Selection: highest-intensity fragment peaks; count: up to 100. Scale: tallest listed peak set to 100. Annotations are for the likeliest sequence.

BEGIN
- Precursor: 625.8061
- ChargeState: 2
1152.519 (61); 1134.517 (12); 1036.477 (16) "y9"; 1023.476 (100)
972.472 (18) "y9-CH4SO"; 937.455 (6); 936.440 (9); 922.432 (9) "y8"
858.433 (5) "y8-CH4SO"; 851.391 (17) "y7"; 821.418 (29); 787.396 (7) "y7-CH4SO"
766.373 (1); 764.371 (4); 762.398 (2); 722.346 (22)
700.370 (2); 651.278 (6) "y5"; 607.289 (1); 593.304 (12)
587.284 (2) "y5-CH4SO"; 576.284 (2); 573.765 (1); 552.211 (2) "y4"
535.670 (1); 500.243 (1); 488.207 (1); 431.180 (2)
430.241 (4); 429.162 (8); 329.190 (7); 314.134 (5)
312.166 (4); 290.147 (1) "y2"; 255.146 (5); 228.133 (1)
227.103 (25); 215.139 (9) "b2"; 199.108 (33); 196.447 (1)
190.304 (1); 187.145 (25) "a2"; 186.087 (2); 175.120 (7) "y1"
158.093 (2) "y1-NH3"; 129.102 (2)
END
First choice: TLNASLVM(+15.99)DDR (99%)
Modifications: oxidation on M8
Mass error: +0.3 ppm
Bond coverage: 7 of 10
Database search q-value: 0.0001
Order not shown by the fragments: T1-L2, S5-L6, M8-D9

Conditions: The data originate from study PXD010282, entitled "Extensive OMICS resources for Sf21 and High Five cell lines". The study's record names Spodoptera frugiperda and Trichoplusia ni. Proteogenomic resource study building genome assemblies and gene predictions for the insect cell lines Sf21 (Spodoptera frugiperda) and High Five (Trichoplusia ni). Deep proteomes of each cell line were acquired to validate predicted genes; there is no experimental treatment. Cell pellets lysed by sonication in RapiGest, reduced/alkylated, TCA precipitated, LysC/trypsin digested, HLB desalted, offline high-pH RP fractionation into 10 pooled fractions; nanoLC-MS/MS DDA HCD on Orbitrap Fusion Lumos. The sample: strain: High Five; material: cells; extract: tryptic peptides, high pH reversed-phase prefractionated; method: MaxQuant Andromeda peak list, HCD FTMS. For digestion, trypsin was used. Fragment peaks have been charge-reduced to 1+ wherever their charge could be determined.